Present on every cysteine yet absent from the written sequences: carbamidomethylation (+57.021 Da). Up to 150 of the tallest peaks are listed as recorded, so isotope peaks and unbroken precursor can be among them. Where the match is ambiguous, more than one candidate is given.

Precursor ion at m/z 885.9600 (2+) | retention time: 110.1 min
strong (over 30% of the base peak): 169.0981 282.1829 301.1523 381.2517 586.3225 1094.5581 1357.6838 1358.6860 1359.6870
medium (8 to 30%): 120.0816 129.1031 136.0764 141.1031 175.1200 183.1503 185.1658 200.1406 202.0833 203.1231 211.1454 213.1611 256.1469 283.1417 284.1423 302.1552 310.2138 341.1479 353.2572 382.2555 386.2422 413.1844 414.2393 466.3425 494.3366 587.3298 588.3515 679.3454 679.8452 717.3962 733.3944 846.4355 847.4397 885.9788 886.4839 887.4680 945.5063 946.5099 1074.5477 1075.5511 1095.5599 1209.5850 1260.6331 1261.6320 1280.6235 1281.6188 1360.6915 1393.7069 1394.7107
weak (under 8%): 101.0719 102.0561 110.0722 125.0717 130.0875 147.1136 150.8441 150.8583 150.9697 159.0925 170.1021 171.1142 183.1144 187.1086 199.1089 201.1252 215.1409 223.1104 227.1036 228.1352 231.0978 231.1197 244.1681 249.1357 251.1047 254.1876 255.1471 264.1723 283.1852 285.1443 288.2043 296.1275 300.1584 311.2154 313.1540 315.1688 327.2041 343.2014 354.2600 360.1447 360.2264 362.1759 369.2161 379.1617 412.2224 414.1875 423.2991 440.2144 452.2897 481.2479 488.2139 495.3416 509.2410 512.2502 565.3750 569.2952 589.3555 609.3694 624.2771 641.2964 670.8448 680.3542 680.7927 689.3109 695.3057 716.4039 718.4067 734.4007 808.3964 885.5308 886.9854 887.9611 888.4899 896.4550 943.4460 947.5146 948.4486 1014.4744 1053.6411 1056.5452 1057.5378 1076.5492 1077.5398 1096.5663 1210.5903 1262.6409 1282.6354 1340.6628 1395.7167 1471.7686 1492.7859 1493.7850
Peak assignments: immonium E 102.0561, immonium W 159.0925, b2-H2O 169.0981, b2-H2O 13C 170.1021, y1 175.1200, b2 187.1086, b3-H2O 283.1417, y2 288.2043, b3 301.1523, b3 13C 302.1552, int SNL 315.1688, int NVI 327.2041, a4 386.2422, int SNLP 412.2224, int PWE 413.1844, int PWE 13C 414.1875, b4 414.2393, int PWEV 512.2502, y5 588.3515, y5 13C 589.3555, int PWEVE 641.2964, y11++ 679.3454, y11++ 13C 679.8452, y6 717.3962, b7-H2O 808.3964, y7 846.4355, y7 13C 847.4397, y8 945.5063, y8 13C 946.5099, y8 13C2 947.5146, y9-H2O 1056.5452, y9 1074.5477, y9 13C 1075.5511, y9 13C2 1076.5492, y10 1260.6331, y10 13C 1261.6320, y10 13C2 1262.6409, y11-NH3 1340.6628, y11 1357.6838, y11 13C 1358.6860, y11 13C2 1359.6870, y11 13C3 1360.6915
Candidate peptides:
1) VSNLPWEVEESNVIR, near certain
Mass error: +6.0 ppm; Source protein: Tif3p (TIF3, A0A1D8PPQ1); Measured neutral mass: 1769.905 Da; Order taken from the database: V1-S2, S11-V13

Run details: The material is from Candida albicans. Peptides were produced with trypsin as the protease. Precursors were fragmented using HCD; instrument: LTQ Orbitrap Elite.